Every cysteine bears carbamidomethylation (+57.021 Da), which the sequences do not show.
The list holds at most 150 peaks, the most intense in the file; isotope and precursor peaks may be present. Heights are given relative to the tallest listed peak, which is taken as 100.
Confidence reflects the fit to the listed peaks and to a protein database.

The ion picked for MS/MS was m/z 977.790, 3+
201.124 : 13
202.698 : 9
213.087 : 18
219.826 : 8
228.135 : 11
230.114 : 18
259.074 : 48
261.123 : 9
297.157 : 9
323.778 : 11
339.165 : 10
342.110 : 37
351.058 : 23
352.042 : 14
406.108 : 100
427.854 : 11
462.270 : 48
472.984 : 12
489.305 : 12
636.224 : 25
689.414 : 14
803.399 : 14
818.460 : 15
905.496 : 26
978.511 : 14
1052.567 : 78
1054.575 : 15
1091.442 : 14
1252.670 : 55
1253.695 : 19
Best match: EM(ox)M(ox)FTSNQAHDQNITVFSESLTGAIK, probability 60%; something unlisted, probability 40%
Neutral mass: 2930.348 Da
Assignments:
406.108	b3-H2O
1052.567	y10
1252.670	y12
259.074	b2-H2O
905.496	y9
213.087	b2-CH4SO
230.114	internal TGA
818.460	y8
689.414	y7
201.124	internal TV
489.305	y5
228.135	internal NI

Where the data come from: The sample: organism: Bacillus sp. Cleaved with trypsin.